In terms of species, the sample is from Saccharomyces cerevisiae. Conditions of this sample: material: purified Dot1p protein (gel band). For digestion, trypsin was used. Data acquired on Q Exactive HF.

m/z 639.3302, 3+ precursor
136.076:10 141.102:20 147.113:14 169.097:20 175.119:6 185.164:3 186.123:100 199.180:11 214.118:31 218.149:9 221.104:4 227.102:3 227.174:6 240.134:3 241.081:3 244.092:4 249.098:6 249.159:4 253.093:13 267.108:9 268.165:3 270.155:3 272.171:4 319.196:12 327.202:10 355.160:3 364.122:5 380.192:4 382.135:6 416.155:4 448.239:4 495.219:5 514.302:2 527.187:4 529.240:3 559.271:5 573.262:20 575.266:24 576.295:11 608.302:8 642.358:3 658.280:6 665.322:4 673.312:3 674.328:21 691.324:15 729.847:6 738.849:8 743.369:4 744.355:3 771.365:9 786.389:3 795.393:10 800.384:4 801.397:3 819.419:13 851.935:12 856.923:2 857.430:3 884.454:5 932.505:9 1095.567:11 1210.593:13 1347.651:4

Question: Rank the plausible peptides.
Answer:
1. NVLLEHDYLKDQETAK (confident, 99%)

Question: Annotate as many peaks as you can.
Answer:
136.076 → Y immonium
147.113 → y1
186.123 → a2
199.180 → int LL-28
214.118 → b2
218.149 → y2
227.174 → int LL
244.092 → int DQ
249.098 → int EH-18
253.093 → int HD
267.108 → int EH
319.196 → y3
327.202 → b3
364.122 → int EHD-18
380.192 → int LEH
382.135 → int EHD
416.155 → int HDY
448.239 → y4
495.219 → int LEHD
529.240 → int HDYL
559.271 → y5-17
576.295 → y5
665.322 → y11-18(2+)
673.312 → y6-18
674.328 → y11(2+)
691.324 → y6
729.847 → y12-18(2+)
738.849 → y12(2+)
786.389 → y13-18(2+)
795.393 → y13(2+)
819.419 → y7
851.935 → y14(2+)
932.505 → y8
1095.567 → y9
1210.593 → y10
1347.651 → y11

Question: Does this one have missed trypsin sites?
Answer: Missed cleavages: 1; C-terminal to K10.